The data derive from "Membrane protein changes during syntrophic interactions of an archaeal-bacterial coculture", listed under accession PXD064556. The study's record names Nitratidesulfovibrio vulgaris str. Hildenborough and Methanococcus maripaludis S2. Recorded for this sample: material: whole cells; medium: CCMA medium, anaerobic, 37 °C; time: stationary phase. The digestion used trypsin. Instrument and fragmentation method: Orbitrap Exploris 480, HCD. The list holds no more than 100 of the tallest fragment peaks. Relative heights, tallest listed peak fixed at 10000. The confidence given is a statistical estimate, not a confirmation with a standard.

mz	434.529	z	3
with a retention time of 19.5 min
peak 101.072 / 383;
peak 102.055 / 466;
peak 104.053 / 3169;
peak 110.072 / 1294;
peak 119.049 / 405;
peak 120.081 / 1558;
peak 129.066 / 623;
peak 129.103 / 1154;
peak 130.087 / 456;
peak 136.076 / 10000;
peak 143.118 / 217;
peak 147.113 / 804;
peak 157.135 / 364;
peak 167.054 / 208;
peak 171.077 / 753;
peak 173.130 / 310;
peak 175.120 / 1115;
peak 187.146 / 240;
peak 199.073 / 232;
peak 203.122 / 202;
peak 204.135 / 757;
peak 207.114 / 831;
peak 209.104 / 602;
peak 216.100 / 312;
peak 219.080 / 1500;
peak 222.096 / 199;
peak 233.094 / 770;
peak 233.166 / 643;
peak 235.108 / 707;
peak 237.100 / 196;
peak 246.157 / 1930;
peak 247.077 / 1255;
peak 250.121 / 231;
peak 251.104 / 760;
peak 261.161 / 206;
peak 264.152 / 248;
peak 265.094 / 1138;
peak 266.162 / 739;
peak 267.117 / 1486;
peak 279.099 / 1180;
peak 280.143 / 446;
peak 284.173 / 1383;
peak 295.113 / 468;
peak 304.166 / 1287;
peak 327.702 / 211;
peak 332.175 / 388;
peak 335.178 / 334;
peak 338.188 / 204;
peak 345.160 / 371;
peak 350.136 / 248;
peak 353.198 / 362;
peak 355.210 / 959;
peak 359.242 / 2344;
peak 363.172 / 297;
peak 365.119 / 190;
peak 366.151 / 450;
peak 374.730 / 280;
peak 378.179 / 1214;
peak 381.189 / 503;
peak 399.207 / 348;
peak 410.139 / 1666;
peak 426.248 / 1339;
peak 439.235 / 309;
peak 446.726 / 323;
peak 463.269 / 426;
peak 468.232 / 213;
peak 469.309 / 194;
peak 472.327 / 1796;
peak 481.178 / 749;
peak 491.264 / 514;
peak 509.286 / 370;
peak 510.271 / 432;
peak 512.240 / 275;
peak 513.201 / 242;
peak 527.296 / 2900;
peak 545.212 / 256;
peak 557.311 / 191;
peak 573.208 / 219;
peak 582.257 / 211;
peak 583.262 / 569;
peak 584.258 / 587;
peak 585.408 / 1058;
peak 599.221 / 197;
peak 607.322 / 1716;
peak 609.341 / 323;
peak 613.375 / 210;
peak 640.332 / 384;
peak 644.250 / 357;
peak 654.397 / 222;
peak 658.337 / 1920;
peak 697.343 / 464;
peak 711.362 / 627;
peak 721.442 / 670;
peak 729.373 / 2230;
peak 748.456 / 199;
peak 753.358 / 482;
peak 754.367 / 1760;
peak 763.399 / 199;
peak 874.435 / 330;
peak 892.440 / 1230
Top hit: YDMYAMTAAHK 99%
Mods: none; Chemical formula: C57H84N14O17S2; Matched intensity: 57%; Source protein: Probable endolytic peptidoglycan transglycosylase RlpA (rlpA, Q72F18); Residues: 87-97; Protein's organism: Nitratidesulfovibrio vulgaris; Order taken from the database: Y1-D2
Matched peaks: 104.053 Imm-M, 110.072 Imm-H, 129.103 y1-H2O, 130.087 y1-NH3, 136.076 Imm-Y, 147.113 y1, 207.114 YA-CO internal, 209.104 AH internal, 219.080 DM-CO internal, 235.108 YA internal, 247.077 DM internal, 251.104 a2, 264.152 y5^2, 266.162 y2-H2O, 267.117 MY-CO internal, 279.099 b2, 280.143 AAH internal, 284.173 y2, 295.113 MY internal, 355.210 y3, 366.151 MYA internal, 381.189 TAAH internal, 410.139 b3, 426.248 y4, 446.726 y8^2, 481.178 DMYA internal, 509.286 y5-H2O, 510.271 y5-NH3, 512.240 y9^2, 527.296 y5, 545.212 a4, 573.208 b4, 640.332 y6-H2O, 658.337 y6, 711.362 y7-H2O, 729.373 y7, 874.435 y8-H2O, 892.440 y8